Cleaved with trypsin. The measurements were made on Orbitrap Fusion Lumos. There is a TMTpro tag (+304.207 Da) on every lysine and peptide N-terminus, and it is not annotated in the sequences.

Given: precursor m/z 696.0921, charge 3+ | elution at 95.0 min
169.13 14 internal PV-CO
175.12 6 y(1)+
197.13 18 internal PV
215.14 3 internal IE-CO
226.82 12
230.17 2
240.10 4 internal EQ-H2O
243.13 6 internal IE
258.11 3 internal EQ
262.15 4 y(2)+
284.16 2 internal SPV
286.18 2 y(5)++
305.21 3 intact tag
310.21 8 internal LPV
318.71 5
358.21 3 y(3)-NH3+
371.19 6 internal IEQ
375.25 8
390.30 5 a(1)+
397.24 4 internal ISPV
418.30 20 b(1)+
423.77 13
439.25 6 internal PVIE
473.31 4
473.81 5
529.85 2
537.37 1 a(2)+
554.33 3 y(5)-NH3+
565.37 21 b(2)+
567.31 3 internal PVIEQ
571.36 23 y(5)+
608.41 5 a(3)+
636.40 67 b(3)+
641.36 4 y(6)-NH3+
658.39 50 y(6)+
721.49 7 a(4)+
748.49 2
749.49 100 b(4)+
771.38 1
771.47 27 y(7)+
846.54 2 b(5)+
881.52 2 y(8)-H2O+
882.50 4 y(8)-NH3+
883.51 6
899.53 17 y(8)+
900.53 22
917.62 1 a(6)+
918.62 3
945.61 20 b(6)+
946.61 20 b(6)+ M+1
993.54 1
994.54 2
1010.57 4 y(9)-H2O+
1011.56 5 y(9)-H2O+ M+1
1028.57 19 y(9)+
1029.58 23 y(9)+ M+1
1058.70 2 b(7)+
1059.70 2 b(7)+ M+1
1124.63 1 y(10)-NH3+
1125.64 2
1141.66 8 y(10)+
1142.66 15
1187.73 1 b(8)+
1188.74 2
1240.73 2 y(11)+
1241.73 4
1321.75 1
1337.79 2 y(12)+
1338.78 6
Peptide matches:
1) IFALPVIEQISPVLSR	99%
Mods: only the fixed ones; Formula: C92[13C]7H165N21[15N]2O25; Calculated mass: 2085.2523 Da; Precursor mass error: +1.1 ppm; Intensity explained: 83%; Backbone bonds with an ion: 13 of 15; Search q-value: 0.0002